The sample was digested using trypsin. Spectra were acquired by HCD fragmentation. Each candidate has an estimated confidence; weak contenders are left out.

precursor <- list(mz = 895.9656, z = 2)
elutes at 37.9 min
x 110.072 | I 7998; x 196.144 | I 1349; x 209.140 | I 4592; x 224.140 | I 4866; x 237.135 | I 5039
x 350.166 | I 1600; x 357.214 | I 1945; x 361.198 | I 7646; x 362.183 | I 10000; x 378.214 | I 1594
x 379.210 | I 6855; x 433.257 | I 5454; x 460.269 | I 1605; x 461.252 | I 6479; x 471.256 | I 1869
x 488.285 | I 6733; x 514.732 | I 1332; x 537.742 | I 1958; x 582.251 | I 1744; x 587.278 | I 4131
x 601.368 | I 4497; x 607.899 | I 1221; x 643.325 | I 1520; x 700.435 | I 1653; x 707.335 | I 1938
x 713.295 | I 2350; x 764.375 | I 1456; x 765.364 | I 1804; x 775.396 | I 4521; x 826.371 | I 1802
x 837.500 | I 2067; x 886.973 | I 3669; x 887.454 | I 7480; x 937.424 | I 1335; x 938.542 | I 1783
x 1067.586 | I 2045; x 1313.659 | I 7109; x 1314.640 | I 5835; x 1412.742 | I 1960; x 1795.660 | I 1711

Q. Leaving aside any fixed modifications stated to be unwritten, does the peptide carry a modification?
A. Modifications to report: none.

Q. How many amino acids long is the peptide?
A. 15 residues long.

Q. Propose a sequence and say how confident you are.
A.
1) QLHVMDETHVINQVK, almost certain, 99%

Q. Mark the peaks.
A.
mz,ion
110.072,immonium H
209.140,internal HV-CO
224.140,b2-H2O
237.135,internal HV
357.214,y3-NH3
361.198,b3-H2O
362.183,b3-NH3
379.210,b3
460.269,b4-H2O
461.252,b4-NH3
471.256,y4-NH3
488.285,y4
537.742,b9-NH3(2+)
587.278,b10-NH3(2+)
601.368,y5
643.325,b11-H2O(2+)
700.435,y6
764.375,b13-H2O(2+)
775.396,y13(2+)
837.500,y7
886.973,p-H2O(2+)
887.454,p-NH3(2+)
937.424,b8-NH3
938.542,y8
1067.586,y9
1313.659,y11
1412.742,y12

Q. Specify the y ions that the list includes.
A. y4, y5, y6, y7, y8, y9, y11, y12 and y13.